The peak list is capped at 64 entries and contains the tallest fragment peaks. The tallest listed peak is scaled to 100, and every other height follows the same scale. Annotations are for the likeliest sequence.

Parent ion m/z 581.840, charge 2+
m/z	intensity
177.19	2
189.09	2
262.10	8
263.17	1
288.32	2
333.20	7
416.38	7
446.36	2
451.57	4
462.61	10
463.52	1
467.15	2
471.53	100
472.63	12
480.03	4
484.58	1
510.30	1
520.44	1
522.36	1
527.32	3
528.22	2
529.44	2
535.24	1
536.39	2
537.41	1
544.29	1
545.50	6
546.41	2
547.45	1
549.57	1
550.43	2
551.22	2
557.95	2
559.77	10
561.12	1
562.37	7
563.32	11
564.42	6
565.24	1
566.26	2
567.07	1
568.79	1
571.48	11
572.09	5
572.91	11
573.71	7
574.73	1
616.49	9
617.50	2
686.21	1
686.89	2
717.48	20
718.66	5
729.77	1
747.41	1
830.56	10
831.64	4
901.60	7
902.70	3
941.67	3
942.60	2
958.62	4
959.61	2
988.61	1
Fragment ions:
mz,ion
717.48,y6
572.91,precursor-H2O++
830.56,y7
616.49,y5
262.10,b2
416.38,y3
901.60,y8
333.20,b3
545.50,y4
718.66,y6 isotope
480.03,y9++
958.62,y9
831.64,y7 isotope
941.67,y9-NH3
902.70,y8 isotope
527.32,y4-H2O
617.50,y5 isotope
288.32,y2
959.61,y9 isotope
546.41,y4 isotope
942.60,y9-NH3 isotope
Interpretation: (cam)-FGALTAEKLR
ID confidence: fairly confident, 85%
Lower-ranked matches: none close
Modifications: carbamidomethylation on the N-terminus | Molecular formula: C52H87N15O15 | Share of listed intensity explained: 34% | Backbone bonds with an ion: 8 of 9 | Protein match: Acyl-protein thioesterase 2 (Lypla2, Q9WTL7)

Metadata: Sampled organism(s): Mus musculus. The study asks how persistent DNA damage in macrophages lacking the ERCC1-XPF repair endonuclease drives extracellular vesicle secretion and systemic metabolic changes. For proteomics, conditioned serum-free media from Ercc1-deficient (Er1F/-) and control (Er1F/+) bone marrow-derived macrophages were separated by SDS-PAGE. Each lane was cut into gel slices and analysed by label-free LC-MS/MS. Recorded for this sample: run type: fraction series; material: bone marrow-derived macrophage conditioned medium; medium: serum-free medium; time: 24 hours culture; extract: SDS-PAGE gel slices, in-gel trypsin digest. Digest: trypsin. The data come from LTQ Orbitrap. The fragment scans are low resolution (about ±0.5 m/z).